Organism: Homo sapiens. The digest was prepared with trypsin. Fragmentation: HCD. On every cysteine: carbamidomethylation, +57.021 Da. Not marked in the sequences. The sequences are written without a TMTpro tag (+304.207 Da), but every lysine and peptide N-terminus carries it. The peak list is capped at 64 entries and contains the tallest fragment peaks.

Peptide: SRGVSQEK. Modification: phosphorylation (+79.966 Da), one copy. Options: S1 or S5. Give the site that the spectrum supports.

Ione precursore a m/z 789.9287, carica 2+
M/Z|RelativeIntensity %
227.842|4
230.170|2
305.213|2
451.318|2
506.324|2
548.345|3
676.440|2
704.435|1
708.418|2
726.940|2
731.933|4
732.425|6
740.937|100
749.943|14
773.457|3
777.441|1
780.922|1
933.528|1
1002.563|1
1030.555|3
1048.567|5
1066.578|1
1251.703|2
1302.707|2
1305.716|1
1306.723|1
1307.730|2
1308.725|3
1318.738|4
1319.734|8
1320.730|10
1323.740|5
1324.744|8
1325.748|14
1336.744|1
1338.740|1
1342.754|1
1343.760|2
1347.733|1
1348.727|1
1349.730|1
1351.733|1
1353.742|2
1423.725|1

What is seen for b2 at 548.345 and b4 at 704.435 fits S5 and does not fit S1. The modification is assigned to S5: SRGVS(ph)QEK.

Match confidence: secure
Labelled peaks: 740.937 precursor-H3PO4^2+, 773.457 b5-H3PO4, 1030.555 b7-H3PO4, 548.345 b2, 676.440 a4, 305.213 tag ion, 451.318 y1, 708.418 y3, 704.435 b4, 780.922 precursor-H2O^2+, 933.528 y6-H3PO4, 777.441 y4-H3PO4